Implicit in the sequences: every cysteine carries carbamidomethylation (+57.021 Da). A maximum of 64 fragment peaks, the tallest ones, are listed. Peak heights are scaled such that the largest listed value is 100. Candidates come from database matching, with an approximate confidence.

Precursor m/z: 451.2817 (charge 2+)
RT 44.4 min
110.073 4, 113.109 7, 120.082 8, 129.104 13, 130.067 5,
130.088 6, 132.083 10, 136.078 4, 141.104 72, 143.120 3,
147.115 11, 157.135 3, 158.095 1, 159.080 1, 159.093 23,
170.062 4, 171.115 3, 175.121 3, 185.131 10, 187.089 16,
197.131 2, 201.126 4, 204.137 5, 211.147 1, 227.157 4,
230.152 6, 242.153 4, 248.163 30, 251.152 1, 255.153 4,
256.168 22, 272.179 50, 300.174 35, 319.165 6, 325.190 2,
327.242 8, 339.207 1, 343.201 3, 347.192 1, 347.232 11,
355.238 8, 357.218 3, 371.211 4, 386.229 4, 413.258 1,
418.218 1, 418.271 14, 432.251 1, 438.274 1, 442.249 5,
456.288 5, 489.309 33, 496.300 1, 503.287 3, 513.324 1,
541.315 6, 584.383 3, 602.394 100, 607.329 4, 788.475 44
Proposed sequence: IWLAAVTK
Confidence in the match: confident
Also possible: none
Calculated monoisotopic mass: 900.5433 Da | Mass error: +6.2 ppm | Stretches of unproven order: none
What each peak is: 129.104 [y1-H2O], 130.088 [y1-NH3], 143.120 [AV-CO internal], 147.115 [y1], 157.135 [LA-CO internal], 159.093 [imm(W)], 171.115 [AV internal], 185.131 [LA internal], 201.126 [y4-NH3++], 230.152 [y2-H2O], 242.153 [AAV internal], 248.163 [y2], 256.168 [LAA internal], 272.179 [a2], 300.174 [b2], 343.201 [AAVT internal], 347.232 [y3], 355.238 [LAAV internal], 371.211 [WLA internal], 386.229 [y7-NH3++], 413.258 [b3], 418.271 [y4], 442.249 [WLAA internal], 489.309 [y5], 584.383 [y6-H2O], 602.394 [y6], 788.475 [y7]

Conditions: The sample under study is from Homo sapiens. Fragmented by HCD.